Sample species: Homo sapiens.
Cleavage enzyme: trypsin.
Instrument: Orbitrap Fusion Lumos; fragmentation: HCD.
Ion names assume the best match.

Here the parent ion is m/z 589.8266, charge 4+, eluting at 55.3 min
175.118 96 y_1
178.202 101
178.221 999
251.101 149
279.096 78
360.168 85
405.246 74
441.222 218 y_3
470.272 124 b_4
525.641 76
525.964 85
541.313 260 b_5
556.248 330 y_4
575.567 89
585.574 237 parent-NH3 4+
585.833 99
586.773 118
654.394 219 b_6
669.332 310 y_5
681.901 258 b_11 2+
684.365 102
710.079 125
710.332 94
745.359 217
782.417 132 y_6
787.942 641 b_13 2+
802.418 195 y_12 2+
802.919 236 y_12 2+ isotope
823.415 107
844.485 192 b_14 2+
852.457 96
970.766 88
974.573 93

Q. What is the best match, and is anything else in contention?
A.
#1 RLEAALVK[GG]RPNPDILDHER | 99%

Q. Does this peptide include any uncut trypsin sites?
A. The chain stayed uncut after R1, which makes 1.

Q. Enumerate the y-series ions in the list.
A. y1, y3, y4, y5, y6 and y12.

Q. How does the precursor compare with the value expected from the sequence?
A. The m/z should be 589.8266 in theory, so the error is +0.1 ppm.

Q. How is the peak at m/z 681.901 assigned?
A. Assignment for m/z 681.901: b_11 2+, i.e. the first 11 residues (RLEAALVKRPN), charge 2+.